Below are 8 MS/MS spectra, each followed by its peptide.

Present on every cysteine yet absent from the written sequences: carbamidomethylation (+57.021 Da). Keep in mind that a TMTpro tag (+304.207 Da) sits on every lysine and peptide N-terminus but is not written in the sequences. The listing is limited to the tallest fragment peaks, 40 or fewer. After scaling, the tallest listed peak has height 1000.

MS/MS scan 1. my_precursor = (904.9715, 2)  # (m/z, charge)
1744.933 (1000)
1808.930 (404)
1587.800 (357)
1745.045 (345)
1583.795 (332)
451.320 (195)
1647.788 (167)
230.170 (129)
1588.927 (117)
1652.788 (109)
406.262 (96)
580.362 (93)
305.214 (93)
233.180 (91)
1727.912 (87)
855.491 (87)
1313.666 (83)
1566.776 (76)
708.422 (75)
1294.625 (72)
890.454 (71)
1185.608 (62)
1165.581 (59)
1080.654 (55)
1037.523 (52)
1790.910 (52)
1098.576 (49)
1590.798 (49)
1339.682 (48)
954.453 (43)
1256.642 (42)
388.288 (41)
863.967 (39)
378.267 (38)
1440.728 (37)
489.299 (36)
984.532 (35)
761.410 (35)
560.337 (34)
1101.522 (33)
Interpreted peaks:
451.32: y1
580.36: y2
708.42: y3
855.49: y4
984.53: y5
1098.58: y6
1185.61: y7
1256.64: y8
406.26: b1
954.45: b6
1101.52: b7
1339.68: y9-CH4SO
489.30: b2-CH4SO
560.34: b3-CH4SO
761.41: b5-CH4SO
890.45: b6-CH4SO
1037.52: b7-CH4SO
1165.58: b8-CH4SO
1294.63: b9-CH4SO
378.27: a1
1808.93: precursor
305.21: cleaved tag
Match: TM(ox)ASNEFQEK, probability 99%

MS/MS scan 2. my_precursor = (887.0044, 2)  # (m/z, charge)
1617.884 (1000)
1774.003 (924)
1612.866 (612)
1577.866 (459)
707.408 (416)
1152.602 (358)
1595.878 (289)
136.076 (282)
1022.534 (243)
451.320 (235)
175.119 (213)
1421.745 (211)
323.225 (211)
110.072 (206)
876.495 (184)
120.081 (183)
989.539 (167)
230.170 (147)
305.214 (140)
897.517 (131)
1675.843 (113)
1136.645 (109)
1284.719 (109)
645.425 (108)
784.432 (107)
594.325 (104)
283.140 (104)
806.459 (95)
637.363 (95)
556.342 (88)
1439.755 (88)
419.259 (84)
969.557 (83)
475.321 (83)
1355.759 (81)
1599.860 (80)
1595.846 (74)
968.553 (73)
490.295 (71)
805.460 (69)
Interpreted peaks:
175.12: y1
805.46: y7
876.50: y8
1136.65: y10
419.26: b1
490.30: b2
637.36: b3
784.43: b4
897.52: b5
968.55: b6
120.08: immonium F
305.21: cleaved tag
969.56: b6 M+1
Match: NAFFLAPSSFLVR, probability 99%

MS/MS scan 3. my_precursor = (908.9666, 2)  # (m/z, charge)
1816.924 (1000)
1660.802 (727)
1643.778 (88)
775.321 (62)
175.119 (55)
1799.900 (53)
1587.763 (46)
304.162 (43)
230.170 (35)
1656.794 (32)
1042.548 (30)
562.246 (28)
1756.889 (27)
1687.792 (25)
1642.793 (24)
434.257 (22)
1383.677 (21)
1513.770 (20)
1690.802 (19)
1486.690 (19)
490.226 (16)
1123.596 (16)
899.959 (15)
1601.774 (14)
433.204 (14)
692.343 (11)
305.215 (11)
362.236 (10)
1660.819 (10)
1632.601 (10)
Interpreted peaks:
175.12: y1
304.16: y2
433.20: y3
562.25: y4
1123.60: y6
1383.68: y8
692.34: y8^2
434.26: b1
1513.77: b7
899.96: precursor-H2O^2
1816.92: precursor
305.22: cleaved tag
Match: EMEKEEEER, probability 90%

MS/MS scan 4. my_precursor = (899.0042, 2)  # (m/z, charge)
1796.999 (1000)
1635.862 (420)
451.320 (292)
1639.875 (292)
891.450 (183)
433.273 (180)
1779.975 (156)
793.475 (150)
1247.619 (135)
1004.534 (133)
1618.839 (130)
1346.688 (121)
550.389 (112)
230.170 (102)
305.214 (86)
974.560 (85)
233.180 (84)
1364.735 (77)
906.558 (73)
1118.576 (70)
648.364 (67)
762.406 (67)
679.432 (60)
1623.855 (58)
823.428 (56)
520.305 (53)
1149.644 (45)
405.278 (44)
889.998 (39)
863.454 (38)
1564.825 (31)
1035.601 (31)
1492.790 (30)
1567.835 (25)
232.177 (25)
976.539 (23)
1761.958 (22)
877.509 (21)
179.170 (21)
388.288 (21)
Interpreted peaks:
451.32: y1
550.39: y2
679.43: y3
793.48: y4
906.56: y5
1035.60: y6
1149.64: y7
1364.74: y9
433.27: b1
520.31: b2
648.36: b3
762.41: b4
891.45: b5
1004.53: b6
1118.58: b7
1247.62: b8
1346.69: b9
405.28: a1
863.45: a5
976.54: a6
890.00: precursor-H2O^2
1797.00: precursor
305.21: cleaved tag
Match: QSQNEINEVK, probability 99%

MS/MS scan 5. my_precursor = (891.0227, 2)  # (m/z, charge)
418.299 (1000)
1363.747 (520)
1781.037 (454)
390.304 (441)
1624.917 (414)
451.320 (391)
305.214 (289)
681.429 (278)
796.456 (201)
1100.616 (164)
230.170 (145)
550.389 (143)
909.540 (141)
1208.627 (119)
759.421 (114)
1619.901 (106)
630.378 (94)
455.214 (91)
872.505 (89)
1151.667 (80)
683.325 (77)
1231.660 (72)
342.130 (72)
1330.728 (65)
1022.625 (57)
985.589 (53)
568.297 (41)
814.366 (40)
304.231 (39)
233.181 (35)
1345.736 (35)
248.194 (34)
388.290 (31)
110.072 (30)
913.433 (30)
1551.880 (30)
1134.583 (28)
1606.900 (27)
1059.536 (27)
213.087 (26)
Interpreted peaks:
451.32: y1
550.39: y2
681.43: y3
796.46: y4
909.54: y5
1022.63: y6
1151.67: y7
1363.75: y9
418.30: b1
630.38: b3
759.42: b4
872.51: b5
985.59: b6
1100.62: b7
1231.66: b8
1330.73: b9
1345.74: y9-H2O
390.30: a1
1781.04: precursor
213.09: int. PD
342.13: int. PDE
455.21: int. PDEI
568.30: int. PDEII
683.33: int. PDEIID
305.21: cleaved tag
Match: IPDEIIDMVK, probability 99%

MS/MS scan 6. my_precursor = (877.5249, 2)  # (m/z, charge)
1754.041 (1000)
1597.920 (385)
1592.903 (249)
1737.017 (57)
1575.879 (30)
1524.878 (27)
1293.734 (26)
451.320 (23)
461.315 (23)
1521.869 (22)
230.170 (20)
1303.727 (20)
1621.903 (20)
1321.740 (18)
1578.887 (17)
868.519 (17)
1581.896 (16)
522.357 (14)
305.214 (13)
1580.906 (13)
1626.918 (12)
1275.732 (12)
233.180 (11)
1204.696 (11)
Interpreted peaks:
451.32: y1
522.36: y2
1293.73: y11
461.32: b1
1303.73: b11
1275.73: y11-H2O
868.52: precursor-H2O^2
1754.04: precursor
305.21: cleaved tag
Match: RPGSISSSGVAK, probability 90%

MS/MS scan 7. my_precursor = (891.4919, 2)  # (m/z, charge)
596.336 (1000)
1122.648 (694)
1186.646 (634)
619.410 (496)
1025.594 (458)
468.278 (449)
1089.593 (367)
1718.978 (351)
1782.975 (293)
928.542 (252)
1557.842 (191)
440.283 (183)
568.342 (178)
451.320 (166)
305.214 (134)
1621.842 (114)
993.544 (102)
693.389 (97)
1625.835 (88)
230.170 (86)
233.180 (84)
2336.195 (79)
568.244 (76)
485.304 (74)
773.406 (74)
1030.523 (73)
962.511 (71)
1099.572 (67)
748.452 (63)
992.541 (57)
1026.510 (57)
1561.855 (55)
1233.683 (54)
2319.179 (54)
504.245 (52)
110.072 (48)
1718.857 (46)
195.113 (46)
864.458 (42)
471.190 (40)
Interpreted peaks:
451.32: y1
619.41: y3
748.45: y4
992.54: y6
1089.59: y7
1186.65: y8
468.28: b1
596.34: b2
693.39: b3
928.54: y6-CH4SO
1025.59: y7-CH4SO
1122.65: y8-CH4SO
1099.57: b7-CH4SO
440.28: a1
568.34: a2
195.11: int. PP
471.19: int. PPM(ox)E
568.24: int. PPPM(ox)E
305.21: cleaved tag
Match: YQPPPM(ox)EPAK, probability 99%

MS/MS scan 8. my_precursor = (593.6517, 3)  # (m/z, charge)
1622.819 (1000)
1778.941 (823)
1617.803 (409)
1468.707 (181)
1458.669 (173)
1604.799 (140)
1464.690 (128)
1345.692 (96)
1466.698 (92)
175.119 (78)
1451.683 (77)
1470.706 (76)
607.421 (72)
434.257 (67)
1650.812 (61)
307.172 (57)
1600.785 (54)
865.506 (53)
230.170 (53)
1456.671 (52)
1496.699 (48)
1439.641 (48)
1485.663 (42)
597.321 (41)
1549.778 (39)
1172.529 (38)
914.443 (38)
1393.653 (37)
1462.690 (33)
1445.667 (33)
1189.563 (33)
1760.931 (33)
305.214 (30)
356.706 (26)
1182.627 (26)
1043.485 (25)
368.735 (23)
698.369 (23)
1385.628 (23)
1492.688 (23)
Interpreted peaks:
175.12: y1
607.42: y2
368.74: y3^2
865.51: y4
1182.63: y7
1345.69: y8
434.26: b1
597.32: b2
698.37: b3
914.44: b5
1043.49: b6
1172.53: b7
1778.94: precursor
305.21: cleaved tag
Match: EYTSEEEKR, probability 99%

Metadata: Taxon: Python bivittatus. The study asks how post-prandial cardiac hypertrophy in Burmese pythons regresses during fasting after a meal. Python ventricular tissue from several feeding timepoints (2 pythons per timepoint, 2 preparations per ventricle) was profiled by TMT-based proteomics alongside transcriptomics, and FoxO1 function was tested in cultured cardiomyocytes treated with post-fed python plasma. The peptides come from proteins digested with trypsin. For these measurements the instrument was Q Exactive HF-X. Charge deconvolution was applied to those fragments whose charge was readable.